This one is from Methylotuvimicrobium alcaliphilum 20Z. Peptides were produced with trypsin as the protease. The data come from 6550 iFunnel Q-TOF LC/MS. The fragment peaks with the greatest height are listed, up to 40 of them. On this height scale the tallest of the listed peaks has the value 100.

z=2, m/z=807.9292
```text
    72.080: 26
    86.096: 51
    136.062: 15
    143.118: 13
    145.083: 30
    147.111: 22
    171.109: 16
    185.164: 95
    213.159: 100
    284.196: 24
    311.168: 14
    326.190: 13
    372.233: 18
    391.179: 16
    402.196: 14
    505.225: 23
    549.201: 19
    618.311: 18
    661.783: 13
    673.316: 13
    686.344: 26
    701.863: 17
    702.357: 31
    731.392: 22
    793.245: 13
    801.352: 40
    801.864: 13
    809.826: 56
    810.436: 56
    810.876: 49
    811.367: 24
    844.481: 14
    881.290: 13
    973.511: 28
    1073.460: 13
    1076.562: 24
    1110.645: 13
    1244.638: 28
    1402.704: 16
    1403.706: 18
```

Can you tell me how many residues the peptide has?
The peptide is 15 residues long.

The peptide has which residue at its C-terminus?
It is lysine (K).

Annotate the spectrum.
| m/z | ion |
|---|---|
| 147.111 | y1 +K |
| 391.179 | y3 +DE |
| 505.225 | y4 +N |
| 618.311 | y5 +I |
| 731.392 | y6 +L |
| 844.481 | y7 +I |
| 973.511 | y8 +E |
| 1244.638 | y11 +GDV |
| 1402.704 | y13 +AS |
| 701.863 | y13²⁺ |
| 213.159 | b2 +LV |
| 284.196 | b3 +A |
| 1110.645 | b11 |
| 185.164 | a2 |
| 72.080 | imm(V) |
| 86.096 | imm(L/I) |
| 1403.706 | y13 iso1 |

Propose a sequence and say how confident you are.
LVASGDVEILINDEK (confidence 99%)

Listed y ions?
y1, y3, y4, y5, y6, y7, y8, y11 and y13.

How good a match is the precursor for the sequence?
Referenced to the computed m/z of 807.9329, the error is -4.6 ppm.

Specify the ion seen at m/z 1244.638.
For m/z 1244.638, the assignment is y11: the last 11 residues (GDVEILINDEK), charge 1+.

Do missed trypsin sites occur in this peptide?
No site was missed.